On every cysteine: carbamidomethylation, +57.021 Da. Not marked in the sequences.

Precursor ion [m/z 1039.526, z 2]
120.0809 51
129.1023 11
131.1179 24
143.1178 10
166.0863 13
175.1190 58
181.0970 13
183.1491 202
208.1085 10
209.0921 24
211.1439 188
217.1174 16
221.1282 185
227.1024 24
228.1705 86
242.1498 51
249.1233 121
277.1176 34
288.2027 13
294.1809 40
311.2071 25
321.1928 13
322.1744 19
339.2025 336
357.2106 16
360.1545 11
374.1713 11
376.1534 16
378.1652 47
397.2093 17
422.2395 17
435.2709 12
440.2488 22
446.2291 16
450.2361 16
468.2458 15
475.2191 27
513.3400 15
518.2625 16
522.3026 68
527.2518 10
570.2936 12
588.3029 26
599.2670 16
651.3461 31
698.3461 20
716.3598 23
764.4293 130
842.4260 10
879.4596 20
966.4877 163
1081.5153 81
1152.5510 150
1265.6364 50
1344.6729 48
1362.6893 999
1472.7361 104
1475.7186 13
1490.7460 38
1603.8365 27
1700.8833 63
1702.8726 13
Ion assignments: 120.0809 = imm F; 175.1190 = y1; 183.1491 = internal PL-CO; 209.0921 = internal EP-H2O; 211.1439 = internal PL; 221.1282 = a2; 227.1024 = internal EP; 242.1498 = internal LQ; 249.1233 = b2; 277.1176 = internal FE; 288.2027 = y2; 339.2025 = internal PLQ; 360.1545 = b3-H2O; 374.1713 = internal FEP; 378.1652 = b3; 397.2093 = internal PIAD; 435.2709 = y3; 468.2458 = internal EPLQ; 475.2191 = b4; 522.3026 = y4; 570.2936 = b5-H2O; 588.3029 = b5; 599.2670 = internal PIADSD; 651.3461 = y5; 698.3461 = b6-H2O; 716.3598 = b6; 764.4293 = y6; 842.4260 = y15-NH3++; 879.4596 = y7; 966.4877 = y8; 1081.5153 = y9; 1152.5510 = y10; 1265.6364 = y11; 1344.6729 = y12-H2O; 1362.6893 = y12; 1472.7361 = y13-H2O; 1490.7460 = y13; 1603.8365 = y14; 1700.8833 = y15
Suggested sequence: TFEPLQPIADSDIESFLR (0.99)
PTMs: none
Chemical formula: C94H144N22O31
Theoretical neutral mass: 2077.0368 Da
Explained intensity: 89%
Neutral mass: 2077.037 Da
Residues whose order the peaks leave open: T1-F2

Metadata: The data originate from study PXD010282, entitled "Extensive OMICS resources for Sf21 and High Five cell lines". Species listed for the study: Spodoptera frugiperda and Trichoplusia ni. Experimental condition: strain: Sf21; material: cells; extract: tryptic peptides, high pH reversed-phase prefractionated; method: MaxQuant Andromeda peak list, HCD FTMS. Cleaved with trypsin. The software merged each recognised isotope cluster into one peak at charge 1.